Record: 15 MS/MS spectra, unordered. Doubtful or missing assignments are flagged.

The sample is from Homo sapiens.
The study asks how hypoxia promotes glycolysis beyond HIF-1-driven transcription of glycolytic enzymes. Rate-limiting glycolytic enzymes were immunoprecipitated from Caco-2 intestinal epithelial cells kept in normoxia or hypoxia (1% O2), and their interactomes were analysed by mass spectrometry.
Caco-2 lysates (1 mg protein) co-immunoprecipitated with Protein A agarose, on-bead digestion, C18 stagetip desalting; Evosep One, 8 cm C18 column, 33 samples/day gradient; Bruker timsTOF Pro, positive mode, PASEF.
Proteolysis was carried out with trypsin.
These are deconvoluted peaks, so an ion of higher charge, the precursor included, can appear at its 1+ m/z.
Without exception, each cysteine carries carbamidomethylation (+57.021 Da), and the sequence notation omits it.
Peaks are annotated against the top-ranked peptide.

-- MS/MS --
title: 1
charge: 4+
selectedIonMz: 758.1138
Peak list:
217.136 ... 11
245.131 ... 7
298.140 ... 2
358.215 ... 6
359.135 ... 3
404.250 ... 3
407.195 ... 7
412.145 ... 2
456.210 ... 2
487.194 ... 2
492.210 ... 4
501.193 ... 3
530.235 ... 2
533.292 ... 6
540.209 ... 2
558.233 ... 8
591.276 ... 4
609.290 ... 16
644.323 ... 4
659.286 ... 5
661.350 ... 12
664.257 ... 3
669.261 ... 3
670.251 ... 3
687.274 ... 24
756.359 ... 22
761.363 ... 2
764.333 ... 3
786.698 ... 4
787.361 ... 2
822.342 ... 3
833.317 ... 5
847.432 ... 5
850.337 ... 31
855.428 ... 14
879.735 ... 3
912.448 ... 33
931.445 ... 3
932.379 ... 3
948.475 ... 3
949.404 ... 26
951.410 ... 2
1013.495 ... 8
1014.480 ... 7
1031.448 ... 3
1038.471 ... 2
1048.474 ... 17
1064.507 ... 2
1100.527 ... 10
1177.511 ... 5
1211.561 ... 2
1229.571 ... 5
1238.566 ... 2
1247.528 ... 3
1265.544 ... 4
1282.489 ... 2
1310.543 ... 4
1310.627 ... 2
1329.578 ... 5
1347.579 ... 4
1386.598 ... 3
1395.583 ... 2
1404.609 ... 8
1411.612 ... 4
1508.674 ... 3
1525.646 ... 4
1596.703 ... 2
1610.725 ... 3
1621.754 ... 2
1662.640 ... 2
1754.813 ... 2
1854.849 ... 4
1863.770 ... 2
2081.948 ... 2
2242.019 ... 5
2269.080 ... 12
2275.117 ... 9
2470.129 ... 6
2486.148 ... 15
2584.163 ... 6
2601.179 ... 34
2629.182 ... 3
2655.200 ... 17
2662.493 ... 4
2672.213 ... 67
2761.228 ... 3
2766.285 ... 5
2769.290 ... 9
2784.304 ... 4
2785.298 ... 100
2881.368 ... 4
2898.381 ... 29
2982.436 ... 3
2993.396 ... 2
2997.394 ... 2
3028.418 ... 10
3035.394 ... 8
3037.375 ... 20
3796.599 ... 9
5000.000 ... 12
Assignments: 404.250 -> y4, 533.292 -> y5, 661.350 -> y6, 847.432 -> y7, 948.475 -> y8, 558.233 -> y9^2+, 786.698 -> y20^3+, 2486.148 -> y21, 2601.179 -> y22, 2672.213 -> y23, 2785.298 -> y24, 2898.381 -> y25, 245.131 -> b2, 358.215 -> b3, 2081.948 -> b18, 644.323 -> y6-NH3, 931.445 -> y8-NH3, 2584.163 -> y22-NH3, 2655.200 -> y23-NH3, 2881.368 -> y25-NH3, 217.136 -> a2
Top hit: MLLADQGQSWKEEVVTVETWQEGSLK plus a calcium ion in place of two protons (+37.947 Da), site not determined
Confidence in the match: 40%
Competing matches: none close

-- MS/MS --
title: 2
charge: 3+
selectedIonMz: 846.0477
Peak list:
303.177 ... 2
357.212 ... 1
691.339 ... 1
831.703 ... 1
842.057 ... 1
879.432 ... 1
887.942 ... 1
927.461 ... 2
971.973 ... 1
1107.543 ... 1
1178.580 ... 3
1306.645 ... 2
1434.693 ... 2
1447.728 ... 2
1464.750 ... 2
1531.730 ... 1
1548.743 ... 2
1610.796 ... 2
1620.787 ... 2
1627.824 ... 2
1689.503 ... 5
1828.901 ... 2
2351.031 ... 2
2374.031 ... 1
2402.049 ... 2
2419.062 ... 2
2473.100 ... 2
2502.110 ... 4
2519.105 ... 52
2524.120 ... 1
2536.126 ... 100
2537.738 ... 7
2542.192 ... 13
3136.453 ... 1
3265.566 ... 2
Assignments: 2351.031 -> y22, 2419.062 -> b23, 2402.049 -> b23-NH3, 2536.126 -> p
Top hit: QGGASQSDKTPEELFHPLGADSQV + a calcium ion in place of two protons (+37.947 Da) (site open)
Confidence in the match: 40%
Competing matches: none close

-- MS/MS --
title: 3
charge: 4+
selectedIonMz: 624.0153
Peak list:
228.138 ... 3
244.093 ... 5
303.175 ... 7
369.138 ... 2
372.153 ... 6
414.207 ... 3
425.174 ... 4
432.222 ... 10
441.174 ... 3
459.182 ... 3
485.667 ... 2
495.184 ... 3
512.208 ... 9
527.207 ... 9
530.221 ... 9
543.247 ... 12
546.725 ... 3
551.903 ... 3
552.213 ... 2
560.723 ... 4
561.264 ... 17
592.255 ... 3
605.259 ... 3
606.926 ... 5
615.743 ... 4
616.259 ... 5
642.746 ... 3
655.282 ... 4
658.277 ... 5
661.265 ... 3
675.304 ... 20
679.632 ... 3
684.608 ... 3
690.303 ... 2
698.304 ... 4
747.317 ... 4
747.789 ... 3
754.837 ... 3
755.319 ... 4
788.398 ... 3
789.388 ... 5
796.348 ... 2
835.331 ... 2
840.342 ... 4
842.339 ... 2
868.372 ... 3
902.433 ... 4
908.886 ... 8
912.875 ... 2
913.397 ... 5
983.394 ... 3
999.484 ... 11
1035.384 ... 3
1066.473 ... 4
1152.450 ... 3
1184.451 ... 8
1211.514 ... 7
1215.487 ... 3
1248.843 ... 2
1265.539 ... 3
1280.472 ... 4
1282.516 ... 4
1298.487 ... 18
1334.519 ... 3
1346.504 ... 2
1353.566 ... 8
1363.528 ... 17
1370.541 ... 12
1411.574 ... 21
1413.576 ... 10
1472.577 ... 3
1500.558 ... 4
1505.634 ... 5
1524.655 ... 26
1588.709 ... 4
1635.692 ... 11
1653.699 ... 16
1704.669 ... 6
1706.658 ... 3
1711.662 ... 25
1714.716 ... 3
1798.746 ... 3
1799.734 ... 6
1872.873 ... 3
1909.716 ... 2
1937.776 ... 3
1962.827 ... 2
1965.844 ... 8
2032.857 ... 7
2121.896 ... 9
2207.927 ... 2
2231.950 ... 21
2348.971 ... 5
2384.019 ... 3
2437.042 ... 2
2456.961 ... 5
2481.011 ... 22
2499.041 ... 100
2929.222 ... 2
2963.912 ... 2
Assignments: none
Top hit: not identified

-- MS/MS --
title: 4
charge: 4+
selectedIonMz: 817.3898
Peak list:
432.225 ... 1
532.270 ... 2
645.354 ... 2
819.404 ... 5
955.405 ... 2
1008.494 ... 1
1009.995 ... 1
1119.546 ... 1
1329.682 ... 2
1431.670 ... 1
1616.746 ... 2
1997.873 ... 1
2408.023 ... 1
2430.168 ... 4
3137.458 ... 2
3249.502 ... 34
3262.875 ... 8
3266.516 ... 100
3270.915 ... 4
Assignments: 1997.873 -> b17, 2408.023 -> b21-H2O, 3266.516 -> p
Top hit: QQTQHAVEGDCDIHVLKQDGQFSVLFTK + a potassium ion in place of a proton (+37.956 Da) (site open)
Confidence in the match: 35%
Competing matches: none close

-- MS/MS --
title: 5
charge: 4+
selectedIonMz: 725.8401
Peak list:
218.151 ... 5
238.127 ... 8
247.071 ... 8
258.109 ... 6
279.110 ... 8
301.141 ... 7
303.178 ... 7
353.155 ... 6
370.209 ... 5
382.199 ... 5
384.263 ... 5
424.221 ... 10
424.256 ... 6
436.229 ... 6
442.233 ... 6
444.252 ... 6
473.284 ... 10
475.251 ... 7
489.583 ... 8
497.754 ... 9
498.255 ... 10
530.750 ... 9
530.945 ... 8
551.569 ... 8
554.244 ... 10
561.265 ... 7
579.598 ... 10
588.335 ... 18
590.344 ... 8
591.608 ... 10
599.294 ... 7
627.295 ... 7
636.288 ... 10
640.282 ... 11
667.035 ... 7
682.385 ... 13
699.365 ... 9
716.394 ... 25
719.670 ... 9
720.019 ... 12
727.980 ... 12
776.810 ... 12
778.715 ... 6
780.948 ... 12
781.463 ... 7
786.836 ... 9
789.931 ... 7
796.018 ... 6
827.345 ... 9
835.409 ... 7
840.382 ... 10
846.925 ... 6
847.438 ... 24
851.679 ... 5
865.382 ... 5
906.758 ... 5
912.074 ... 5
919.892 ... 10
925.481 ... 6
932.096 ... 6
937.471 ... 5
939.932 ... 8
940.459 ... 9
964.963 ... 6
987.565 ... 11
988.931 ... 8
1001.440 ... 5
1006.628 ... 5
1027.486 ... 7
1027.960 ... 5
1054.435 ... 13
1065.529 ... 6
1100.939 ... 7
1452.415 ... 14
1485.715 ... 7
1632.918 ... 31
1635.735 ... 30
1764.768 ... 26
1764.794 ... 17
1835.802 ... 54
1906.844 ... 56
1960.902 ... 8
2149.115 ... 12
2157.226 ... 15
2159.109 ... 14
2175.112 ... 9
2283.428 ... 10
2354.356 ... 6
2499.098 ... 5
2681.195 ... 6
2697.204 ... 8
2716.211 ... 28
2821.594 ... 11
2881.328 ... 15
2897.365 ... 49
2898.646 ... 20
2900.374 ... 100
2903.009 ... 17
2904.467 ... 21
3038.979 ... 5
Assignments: 218.151 -> y2, 475.251 -> y4, 238.127 -> y4^2+, 588.335 -> y5, 716.394 -> y6, 847.438 -> y7, 424.221 -> y7^2+, 497.754 -> y8^2+, 1065.529 -> y9, 988.931 -> y17^2+, 2716.211 -> y24, 682.385 -> b7, 1635.735 -> b15, 1764.794 -> b16, 1835.802 -> b17, 1906.844 -> b18, 699.365 -> y6-NH3, 2499.098 -> y22-H2O, 370.209 -> QLQ internal, 498.255 -> y8^2+ M+1
Top hit: IAAQLQGIEADMLDQEAAFMQIQEAK with a potassium ion in place of a proton (+37.956 Da); the site is not settled
Confidence in the match: 40%
Competing matches: none close

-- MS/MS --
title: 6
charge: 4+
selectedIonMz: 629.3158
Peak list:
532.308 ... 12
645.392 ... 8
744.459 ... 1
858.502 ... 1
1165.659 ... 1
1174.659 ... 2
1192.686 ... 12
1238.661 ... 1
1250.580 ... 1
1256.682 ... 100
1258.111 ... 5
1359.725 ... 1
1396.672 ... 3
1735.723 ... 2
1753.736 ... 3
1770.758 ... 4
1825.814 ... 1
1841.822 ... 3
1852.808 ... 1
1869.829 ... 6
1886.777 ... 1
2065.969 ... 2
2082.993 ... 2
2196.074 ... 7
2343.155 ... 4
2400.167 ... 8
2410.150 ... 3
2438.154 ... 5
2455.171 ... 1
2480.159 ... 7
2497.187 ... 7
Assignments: 532.308 -> y5, 645.392 -> y6, 744.459 -> y7, 858.502 -> y8, 2082.993 -> y19, 2196.074 -> y20, 2343.155 -> y21, 2400.167 -> y22, 1770.758 -> b16, 1869.829 -> b17, 2065.969 -> y19-NH3, 1753.736 -> b16-NH3, 1852.808 -> b17-NH3
Top hit: NGFIQSLKDDPSQSTNVLGEAKK plus a potassium ion in place of a proton (+37.956 Da), site not determined
Confidence in the match: 40%
Competing matches: none close

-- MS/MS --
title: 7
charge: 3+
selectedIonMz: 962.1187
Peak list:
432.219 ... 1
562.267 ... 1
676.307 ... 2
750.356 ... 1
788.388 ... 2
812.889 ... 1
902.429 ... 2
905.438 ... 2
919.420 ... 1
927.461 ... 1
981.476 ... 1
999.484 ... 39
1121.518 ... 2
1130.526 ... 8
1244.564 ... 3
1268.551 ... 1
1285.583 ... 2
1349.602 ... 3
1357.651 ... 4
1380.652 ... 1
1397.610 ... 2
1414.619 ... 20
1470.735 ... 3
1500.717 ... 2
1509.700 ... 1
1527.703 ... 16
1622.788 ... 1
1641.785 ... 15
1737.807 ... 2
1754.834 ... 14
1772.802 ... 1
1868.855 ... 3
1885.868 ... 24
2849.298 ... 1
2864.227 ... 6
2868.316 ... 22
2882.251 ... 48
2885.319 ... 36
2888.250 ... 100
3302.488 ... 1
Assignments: none
Top hit: no confident match

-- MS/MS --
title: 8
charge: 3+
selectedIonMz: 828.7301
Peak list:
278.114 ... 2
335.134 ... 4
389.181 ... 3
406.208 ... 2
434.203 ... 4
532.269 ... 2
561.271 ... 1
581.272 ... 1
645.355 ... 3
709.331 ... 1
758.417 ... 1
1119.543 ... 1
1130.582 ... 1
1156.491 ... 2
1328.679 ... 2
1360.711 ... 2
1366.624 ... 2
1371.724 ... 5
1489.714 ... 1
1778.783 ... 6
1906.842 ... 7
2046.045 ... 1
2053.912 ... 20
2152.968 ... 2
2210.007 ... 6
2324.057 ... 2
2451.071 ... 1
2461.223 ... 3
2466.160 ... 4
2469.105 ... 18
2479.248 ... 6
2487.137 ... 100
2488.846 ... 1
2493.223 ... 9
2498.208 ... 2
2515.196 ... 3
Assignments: 532.269 -> y5, 645.355 -> y6, 1328.679 -> y13, 1156.491 -> b10, 2210.007 -> b21
Top hit: NGFIQSLKDDPSQSANVLGEAQK with a potassium ion in place of a proton (+37.956 Da) (unlocalised)
Confidence in the match: 40%
Competing matches: none close

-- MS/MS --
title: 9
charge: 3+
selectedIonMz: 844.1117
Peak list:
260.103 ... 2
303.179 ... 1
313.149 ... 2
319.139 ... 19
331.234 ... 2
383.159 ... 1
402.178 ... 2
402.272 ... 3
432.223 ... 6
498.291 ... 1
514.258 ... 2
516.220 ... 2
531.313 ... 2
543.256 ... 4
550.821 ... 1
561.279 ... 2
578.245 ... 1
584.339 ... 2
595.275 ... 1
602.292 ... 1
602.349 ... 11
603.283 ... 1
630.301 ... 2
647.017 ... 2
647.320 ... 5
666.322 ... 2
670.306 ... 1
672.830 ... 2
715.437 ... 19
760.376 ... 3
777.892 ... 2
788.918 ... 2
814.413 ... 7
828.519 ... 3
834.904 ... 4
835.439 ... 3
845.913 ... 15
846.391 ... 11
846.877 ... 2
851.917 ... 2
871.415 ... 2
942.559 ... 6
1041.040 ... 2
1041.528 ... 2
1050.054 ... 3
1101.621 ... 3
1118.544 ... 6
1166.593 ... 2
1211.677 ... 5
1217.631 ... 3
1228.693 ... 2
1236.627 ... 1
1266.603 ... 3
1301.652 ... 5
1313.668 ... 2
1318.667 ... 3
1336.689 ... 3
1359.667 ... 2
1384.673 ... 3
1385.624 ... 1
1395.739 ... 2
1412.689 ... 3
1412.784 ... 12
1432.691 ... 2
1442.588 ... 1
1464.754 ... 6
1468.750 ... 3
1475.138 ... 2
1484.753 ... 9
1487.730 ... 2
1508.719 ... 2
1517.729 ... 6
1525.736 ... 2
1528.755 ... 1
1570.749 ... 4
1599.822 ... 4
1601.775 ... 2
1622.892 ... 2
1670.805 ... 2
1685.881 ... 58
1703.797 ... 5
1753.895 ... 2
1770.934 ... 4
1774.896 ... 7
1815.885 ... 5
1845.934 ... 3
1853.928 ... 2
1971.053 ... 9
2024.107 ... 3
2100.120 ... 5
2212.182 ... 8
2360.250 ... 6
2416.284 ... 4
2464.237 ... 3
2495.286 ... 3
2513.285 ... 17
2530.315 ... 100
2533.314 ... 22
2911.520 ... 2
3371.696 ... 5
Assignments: 331.234 -> y2, 402.272 -> y3, 531.313 -> y4, 602.349 -> y5, 715.437 -> y6, 828.519 -> y7, 942.559 -> y8, 550.821 -> y10^2+, 1228.693 -> y11, 1412.784 -> y13, 1770.934 -> y16, 1971.053 -> y18, 1050.054 -> y19^2+, 2212.182 -> y20, 2416.284 -> y22, 319.139 -> b3, 432.223 -> b4, 647.320 -> b6, 1118.544 -> b10, 1517.729 -> b14, 851.917 -> b16^2+, 1815.885 -> b17, 584.339 -> y5-H2O, 498.291 -> y9-H2O^2+, 1211.677 -> y11-NH3, 1395.739 -> y13-NH3, 1753.895 -> y16-NH3, 1041.040 -> y19-H2O^2+, 1041.528 -> y19-NH3^2+, 543.256 -> b5-NH3, 1412.689 -> b13-H2O, 1570.749 -> b15-H2O, 2530.315 -> p, 313.149 -> PSQ internal
Top hit: NGFIQSLKDDPSQSANLLAEAK[Propionyl]K
Confidence in the match: 90%
Competing matches: none close

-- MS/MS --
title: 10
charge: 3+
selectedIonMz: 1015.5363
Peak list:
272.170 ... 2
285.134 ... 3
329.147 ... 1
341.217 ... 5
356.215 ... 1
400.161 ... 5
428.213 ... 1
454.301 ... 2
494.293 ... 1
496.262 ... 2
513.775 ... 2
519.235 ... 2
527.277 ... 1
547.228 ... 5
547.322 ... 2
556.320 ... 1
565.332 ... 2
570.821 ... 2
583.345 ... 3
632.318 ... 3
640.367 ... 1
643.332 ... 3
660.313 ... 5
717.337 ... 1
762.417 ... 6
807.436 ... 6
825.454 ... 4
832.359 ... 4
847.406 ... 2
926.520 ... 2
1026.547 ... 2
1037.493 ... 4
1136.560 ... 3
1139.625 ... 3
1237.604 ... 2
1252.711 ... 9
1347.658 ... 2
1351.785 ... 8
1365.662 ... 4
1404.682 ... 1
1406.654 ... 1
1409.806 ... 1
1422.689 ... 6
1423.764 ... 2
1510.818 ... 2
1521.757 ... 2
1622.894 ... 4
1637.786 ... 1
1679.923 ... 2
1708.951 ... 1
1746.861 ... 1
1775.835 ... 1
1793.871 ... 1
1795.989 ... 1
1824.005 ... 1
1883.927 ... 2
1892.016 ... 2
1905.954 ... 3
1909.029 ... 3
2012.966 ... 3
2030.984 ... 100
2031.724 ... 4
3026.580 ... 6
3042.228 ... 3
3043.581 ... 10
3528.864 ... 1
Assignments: 494.293 -> y4, 565.332 -> y5, 825.454 -> y7, 1037.493 -> y9, 1136.560 -> y10, 1237.604 -> y11, 1365.662 -> y12, 1422.689 -> y13, 1521.757 -> y14, 847.406 -> y16^2+, 1905.954 -> y18, 341.217 -> b3, 454.301 -> b4, 583.345 -> b5, 1026.547 -> b9, 513.775 -> b9^2+, 1139.625 -> b10, 1252.711 -> b11, 1351.785 -> b12, 762.417 -> b14^2+, 1622.894 -> b15, 1679.923 -> b16, 1909.029 -> b18, 547.322 -> y5-H2O, 807.436 -> y7-H2O, 1347.658 -> y12-H2O, 1404.682 -> y13-H2O, 1775.835 -> y17-NH3, 1892.016 -> b18-NH3, 329.147 -> GDVG internal, 356.215 -> ILE internal
Top hit: NIILEEGKEILVGDVGQTVDD[Dehydrated]PYATFVK
Confidence in the match: 40%
Competing matches: NIILEEGKEILVGDVGQTVD[Dehydrated]DPYATFVK (40%); NIILEEGKEILVGDVGQTVDDPYAT[Dehydrated]FVK (10%)
Positional isomers that this scan does not fully resolve.

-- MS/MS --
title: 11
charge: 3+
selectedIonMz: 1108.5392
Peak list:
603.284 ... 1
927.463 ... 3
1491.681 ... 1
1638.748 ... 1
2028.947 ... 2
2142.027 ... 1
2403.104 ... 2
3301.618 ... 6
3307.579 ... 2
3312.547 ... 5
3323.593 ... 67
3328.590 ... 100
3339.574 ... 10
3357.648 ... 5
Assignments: 3323.593 -> p
Top hit: NGFIQSLKDDPSQSANVLGEAQKLNDSQAPK plus an aluminium ion in place of three protons (+23.958 Da), site not determined
Confidence in the match: 40%
Competing matches: none close

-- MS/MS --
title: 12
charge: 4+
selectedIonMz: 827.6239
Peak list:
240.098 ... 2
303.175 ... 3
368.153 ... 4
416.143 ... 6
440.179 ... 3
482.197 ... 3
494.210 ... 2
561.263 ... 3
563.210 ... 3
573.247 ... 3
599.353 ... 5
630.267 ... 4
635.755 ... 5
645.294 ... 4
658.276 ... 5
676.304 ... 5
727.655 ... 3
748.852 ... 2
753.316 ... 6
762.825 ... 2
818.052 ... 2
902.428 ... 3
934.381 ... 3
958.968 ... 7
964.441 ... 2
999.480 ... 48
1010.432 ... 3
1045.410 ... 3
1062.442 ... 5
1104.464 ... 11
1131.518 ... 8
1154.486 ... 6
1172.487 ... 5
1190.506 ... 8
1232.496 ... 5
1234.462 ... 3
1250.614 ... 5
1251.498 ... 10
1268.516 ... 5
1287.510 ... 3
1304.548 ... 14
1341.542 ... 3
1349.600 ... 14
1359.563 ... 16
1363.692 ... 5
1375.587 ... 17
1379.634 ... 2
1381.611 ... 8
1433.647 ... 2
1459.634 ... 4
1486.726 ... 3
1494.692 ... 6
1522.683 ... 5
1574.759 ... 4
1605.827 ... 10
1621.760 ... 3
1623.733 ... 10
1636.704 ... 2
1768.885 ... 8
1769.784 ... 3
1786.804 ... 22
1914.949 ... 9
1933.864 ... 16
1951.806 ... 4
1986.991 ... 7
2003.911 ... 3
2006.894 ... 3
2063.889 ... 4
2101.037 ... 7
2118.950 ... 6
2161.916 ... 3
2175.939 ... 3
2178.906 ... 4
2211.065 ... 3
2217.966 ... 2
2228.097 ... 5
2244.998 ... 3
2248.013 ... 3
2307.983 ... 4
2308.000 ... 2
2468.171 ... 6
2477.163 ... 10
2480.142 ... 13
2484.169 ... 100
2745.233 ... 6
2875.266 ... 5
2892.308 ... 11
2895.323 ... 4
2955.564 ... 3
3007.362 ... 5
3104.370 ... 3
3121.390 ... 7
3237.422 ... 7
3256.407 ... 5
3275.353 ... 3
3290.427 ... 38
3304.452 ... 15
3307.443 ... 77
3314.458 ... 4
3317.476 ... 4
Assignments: none
Top hit: unknown

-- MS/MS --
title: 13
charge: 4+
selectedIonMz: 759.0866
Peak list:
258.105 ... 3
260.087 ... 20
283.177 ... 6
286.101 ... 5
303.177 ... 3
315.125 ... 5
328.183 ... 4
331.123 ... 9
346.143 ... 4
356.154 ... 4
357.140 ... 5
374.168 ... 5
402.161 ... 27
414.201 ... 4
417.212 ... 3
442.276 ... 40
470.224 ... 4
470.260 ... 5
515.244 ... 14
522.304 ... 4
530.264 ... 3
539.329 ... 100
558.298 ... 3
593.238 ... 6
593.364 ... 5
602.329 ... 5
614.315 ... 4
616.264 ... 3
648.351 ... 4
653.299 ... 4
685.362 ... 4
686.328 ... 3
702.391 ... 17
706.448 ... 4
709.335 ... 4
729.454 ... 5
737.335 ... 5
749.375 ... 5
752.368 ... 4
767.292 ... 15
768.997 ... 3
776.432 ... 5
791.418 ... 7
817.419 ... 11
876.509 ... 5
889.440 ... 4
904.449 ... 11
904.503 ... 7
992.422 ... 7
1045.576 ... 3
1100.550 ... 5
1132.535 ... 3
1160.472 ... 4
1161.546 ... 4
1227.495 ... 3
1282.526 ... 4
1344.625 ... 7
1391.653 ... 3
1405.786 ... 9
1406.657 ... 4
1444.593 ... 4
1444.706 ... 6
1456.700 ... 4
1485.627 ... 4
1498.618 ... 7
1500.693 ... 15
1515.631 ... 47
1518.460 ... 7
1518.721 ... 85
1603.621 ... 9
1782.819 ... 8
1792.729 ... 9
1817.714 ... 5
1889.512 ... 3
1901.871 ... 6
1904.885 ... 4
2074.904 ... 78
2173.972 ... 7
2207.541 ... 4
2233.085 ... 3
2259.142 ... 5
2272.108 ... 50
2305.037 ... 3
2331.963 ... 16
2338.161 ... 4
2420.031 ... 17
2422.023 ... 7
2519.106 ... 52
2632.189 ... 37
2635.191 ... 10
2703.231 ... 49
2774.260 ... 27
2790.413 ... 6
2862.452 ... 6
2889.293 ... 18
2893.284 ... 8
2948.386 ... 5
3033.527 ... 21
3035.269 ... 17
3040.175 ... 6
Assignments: 442.276 -> y4, 539.329 -> y5, 702.391 -> y6, 817.419 -> y7, 904.449 -> y8, 1792.729 -> y15, 2074.904 -> y18, 2173.972 -> y19, 2420.031 -> y21, 2519.106 -> y22, 2632.189 -> y23, 2703.231 -> y24, 2774.260 -> y25, 2889.293 -> y26, 737.335 -> y27^4+, 260.087 -> b3, 331.123 -> b4, 402.161 -> b5, 515.244 -> b6, 614.315 -> b7, 2331.963 -> b22, 522.304 -> y5-NH3, 685.362 -> y6-NH3, 374.168 -> a5, 258.105 -> DAA internal, 283.177 -> PGK internal, 328.183 -> IVD internal, 346.143 -> VDM internal
Top hit: SGDAAIVDMVPGKPMCVESFSDYPPLGR plus a calcium ion in place of two protons (+37.947 Da), site not determined
Confidence in the match: 90%
Competing matches: none close

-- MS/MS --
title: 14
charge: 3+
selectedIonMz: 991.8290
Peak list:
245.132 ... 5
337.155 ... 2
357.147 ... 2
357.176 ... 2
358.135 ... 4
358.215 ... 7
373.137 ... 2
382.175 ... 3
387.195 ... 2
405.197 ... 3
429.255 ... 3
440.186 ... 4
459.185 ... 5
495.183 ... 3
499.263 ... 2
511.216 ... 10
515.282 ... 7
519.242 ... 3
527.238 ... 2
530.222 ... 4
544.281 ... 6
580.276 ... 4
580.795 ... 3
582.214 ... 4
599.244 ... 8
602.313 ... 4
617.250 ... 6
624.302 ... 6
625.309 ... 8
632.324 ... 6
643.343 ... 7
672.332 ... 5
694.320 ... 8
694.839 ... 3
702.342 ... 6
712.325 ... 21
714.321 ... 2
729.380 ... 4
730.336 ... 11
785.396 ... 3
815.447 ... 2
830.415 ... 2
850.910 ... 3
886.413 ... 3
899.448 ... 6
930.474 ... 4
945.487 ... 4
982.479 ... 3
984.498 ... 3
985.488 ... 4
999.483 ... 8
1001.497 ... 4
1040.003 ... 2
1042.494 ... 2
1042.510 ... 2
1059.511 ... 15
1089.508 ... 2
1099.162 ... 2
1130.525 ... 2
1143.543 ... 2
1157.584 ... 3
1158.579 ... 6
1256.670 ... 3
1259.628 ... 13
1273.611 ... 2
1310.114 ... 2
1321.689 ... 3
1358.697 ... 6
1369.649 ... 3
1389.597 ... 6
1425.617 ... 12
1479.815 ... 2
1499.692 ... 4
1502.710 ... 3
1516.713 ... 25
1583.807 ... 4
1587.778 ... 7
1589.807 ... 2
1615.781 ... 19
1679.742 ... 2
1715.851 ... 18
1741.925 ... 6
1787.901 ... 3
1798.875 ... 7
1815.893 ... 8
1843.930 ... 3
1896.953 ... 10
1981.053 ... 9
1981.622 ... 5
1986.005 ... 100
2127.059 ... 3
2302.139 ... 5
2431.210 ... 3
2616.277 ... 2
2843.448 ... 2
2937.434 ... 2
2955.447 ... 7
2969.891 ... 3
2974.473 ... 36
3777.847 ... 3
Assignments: 515.282 -> y5, 643.343 -> y6, 930.474 -> y8, 1059.511 -> y9, 1158.579 -> y10, 1259.628 -> y11, 1358.697 -> y12, 729.380 -> y13^2+, 1715.851 -> y15, 1843.930 -> y16, 2302.139 -> y20, 2616.277 -> y23, 245.132 -> b2, 358.215 -> b3, 429.255 -> b4, 544.281 -> b5, 672.332 -> b6, 1130.525 -> b10, 1516.713 -> b13, 1615.781 -> b14, 1815.893 -> b16, 1042.494 -> y9-NH3, 785.396 -> y14-NH3^2+, 1369.649 -> b12-H2O, 1499.692 -> b13-NH3, 1798.875 -> b16-NH3, 899.448 -> b16-H2O^2+, 1896.953 -> b17-H2O, 2127.059 -> b19-H2O, 1587.778 -> a14, 1787.901 -> a16
Top hit: MLLADQGQSWKEEVVTVETWQEGS[Dehydrated]LK
Confidence in the match: 40%
Competing matches: MLLADQGQSWKEEVVTVETWQE[Dehydrated]GSLK (35%); MLLADQGQSWKEEVVTVET[Dehydrated]WQEGSLK (10%)
Positional isomers that this scan does not fully resolve.

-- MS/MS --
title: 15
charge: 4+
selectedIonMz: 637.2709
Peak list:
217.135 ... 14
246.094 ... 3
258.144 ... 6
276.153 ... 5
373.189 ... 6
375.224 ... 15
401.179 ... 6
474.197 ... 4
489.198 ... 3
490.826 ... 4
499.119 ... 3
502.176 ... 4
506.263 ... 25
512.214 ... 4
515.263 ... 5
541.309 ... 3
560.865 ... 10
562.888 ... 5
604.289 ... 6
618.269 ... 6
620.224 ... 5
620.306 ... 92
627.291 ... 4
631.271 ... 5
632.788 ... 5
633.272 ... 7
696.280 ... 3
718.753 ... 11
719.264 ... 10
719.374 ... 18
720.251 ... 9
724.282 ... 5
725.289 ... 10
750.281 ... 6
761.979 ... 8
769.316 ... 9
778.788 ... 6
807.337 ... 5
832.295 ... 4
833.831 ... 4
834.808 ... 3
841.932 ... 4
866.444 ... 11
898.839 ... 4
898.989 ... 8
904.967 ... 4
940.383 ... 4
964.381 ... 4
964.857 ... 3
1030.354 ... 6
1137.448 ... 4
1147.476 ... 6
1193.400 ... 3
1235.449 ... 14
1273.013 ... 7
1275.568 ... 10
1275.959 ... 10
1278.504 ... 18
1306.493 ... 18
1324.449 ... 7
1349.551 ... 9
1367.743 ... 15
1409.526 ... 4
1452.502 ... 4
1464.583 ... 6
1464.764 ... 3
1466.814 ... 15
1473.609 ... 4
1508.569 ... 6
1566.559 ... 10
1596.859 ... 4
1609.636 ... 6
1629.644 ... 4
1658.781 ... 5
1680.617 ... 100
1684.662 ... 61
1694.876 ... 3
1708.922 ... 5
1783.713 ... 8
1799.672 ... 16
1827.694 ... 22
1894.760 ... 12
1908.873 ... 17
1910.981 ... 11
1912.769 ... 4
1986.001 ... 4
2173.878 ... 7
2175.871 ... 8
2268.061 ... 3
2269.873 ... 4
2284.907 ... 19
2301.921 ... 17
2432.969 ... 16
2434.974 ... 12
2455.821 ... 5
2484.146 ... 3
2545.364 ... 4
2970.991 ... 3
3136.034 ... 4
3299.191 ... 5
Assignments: 276.153 -> y2, 375.224 -> y3, 506.263 -> y4, 620.306 -> y5, 719.374 -> y6, 866.444 -> y7, 1147.476 -> y10, 1278.504 -> y11, 1349.551 -> y12, 1464.583 -> y13, 1684.662 -> y15, 1783.713 -> y16, 1912.769 -> y17, 2173.878 -> y20, 2301.921 -> y21, 2432.969 -> y22, 373.189 -> b3, 1680.617 -> b16, 1827.694 -> b17, 258.144 -> y2-H2O, 724.282 -> y13-NH3^2+, 1609.636 -> y14-H2O, 833.831 -> y15-H2O^2+, 1894.760 -> y17-H2O, 2284.907 -> y21-NH3, 217.135 -> a2, 474.197 -> NMVE internal
Top hit: IMQSSSEVGYDAMAGDFVNMVEK and a calcium ion in place of two protons (+37.947 Da), position not fixed by the fragments
Confidence in the match: 90%
Competing matches: none close